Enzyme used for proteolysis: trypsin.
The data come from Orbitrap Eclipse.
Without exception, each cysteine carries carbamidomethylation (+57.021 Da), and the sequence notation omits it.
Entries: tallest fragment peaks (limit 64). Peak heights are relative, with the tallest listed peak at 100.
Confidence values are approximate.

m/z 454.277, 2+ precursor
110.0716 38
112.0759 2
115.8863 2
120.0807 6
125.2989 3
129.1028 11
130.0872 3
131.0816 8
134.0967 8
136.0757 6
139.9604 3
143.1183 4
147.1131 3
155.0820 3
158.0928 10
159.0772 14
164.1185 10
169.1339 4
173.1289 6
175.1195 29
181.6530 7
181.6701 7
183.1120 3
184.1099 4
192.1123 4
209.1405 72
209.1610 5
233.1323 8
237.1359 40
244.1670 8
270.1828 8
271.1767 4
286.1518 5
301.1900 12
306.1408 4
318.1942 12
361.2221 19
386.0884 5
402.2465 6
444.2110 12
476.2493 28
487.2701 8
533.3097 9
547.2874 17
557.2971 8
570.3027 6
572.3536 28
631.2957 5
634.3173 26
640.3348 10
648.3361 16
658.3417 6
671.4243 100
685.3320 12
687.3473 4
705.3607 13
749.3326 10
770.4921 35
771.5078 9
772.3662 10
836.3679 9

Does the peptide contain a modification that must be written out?
No, none.

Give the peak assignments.
m/z 175.1195: y(1)
m/z 402.2465: y(4)
m/z 572.3536: y(6)
m/z 671.4243: y(7)
m/z 770.4921: y(8)
m/z 237.1359: b(2)
m/z 158.0928: y(1)-17
m/z 286.1518: y(3)-17
m/z 318.1942: b(3)-18
m/z 209.1405: a(2)
m/z 270.1828: int VGL
m/z 110.0716: imm H

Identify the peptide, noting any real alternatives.
HVVGLVAGR
ID confidence: confident
Likely co-fragmented peptide: KDAELTASADSVR (3+), giving y(3) 361.2221, b(4) 444.2110, y(4) 476.2493, y(5) 547.2874, b(5) 557.2971, y(6) 634.3173, b(6) 658.3417, y(7) 705.3607